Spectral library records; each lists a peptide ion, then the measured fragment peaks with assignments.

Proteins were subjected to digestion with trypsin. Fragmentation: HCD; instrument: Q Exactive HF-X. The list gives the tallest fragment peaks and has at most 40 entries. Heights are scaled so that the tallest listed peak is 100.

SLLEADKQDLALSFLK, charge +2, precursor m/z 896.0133
120.083	40 (F immonium)
129.104	49 (y1-H2O)
130.088	21 (y1-NH3)
147.115	53 (y1)
172.074	33
173.131	57 (a2)
201.126	100 (b2)
243.137	35 (int(LE))
260.200	59 (y2)
301.119	95
314.212	59 (b3)
407.271	37 (y3)
414.203	28
443.257	34 (b4)
494.304	62 (y4)
497.241	41
592.819	24 (b11++)
607.391	24 (y5)
629.324	20 (b6)
674.886	23 (y12++)
678.430	24 (y6)
683.876	21 (b13-H2O++)
739.409	34 (y13++)
791.516	25 (y7)
795.951	62 (y14++)
887.005	24 (precursor-H2O++)
887.502	44 (precursor-NH3++)
906.542	27 (y8)
960.584	23
1000.509	24 (b9)
1031.053	66
1034.604	40 (y9)
1087.597	34
1138.124	64
1162.702	32 (y10)
1184.635	23 (b11)
1194.666	19
1277.729	36 (y11)
1348.767	43 (y12)
1477.809	23 (y13)
Probability: 99%

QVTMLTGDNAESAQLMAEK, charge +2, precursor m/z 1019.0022
147.115	19 (y1)
183.115	28
200.142	79 (a2)
210.126	14 (b2-H2O)
228.138	65 (b2)
233.099	25 (int(TM))
276.159	20 (y2)
309.185	22
311.176	45 (b3-H2O)
312.159	39 (b3-NH3)
329.186	63 (b3)
346.184	16 (int(TML))
347.197	60 (y3)
349.192	16
367.203	41
425.191	22
442.219	44 (b4-H2O)
443.202	52 (b4-NH3)
460.229	31 (b4)
478.239	50 (y4)
545.321	14 (a5)
555.307	18 (b5-H2O)
556.292	19 (b5-NH3)
573.315	23 (b5)
591.326	36 (y5)
656.354	16 (b6-H2O)
657.342	20 (b6-NH3)
719.385	23 (y6)
790.421	20 (y7)
877.458	36 (y8)
1006.504	27 (y9)
1009.995	42 (precursor-H2O++)
1077.536	21 (y10)
1150.642	24
1191.584	29 (y11)
1306.617	22 (y12)
1363.633	92 (y13)
1464.685	100 (y14)
1577.763	34 (y15)
1809.889	14
Probability: 99%